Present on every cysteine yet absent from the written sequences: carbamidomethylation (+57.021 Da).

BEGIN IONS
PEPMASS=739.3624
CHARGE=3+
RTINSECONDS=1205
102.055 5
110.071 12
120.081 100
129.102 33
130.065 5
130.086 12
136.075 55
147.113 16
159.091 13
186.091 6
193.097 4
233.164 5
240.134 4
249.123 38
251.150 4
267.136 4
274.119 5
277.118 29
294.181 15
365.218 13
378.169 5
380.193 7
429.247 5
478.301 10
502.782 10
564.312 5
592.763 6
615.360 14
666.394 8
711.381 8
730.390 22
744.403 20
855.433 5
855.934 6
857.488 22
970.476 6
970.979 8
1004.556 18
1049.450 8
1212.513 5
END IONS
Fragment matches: 147.11 y1 +K, 294.18 y2 +F, 365.22 y3 +A, 478.30 y4 +L, 615.36 y5 +H, 744.40 y6 +E, 857.49 y7 +L, 429.25 y7²⁺, 1004.56 y8 +F, 502.78 y8²⁺, 855.43 y15²⁺, 970.48 y17²⁺ +TE, 277.12 b2 +FE, 378.17 b3 +T, 1049.45 b10, 1212.51 b11 +Y, 129.10 y1-H2O, 130.09 y1-NH3, 249.12 a2, 251.15 internal HL, 380.19 internal LEH, 102.06 immonium E, 110.07 immonium H, 120.08 immonium F, 136.08 immonium Y, 855.93 y15²⁺+i, 970.98 y17²⁺+i
Best candidate: FETEKNN(+0.98)GAGYFLEHLAFK
Chance of being right: 75%
Competing matches: FETEKN(+0.98)NGAGYFLEHLAFK - 20%
Neutral mass: 2215.065 Da

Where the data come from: The biological material was derived from Homo sapiens. Digestion of the proteins employed trypsin. Precursors were fragmented using HCD.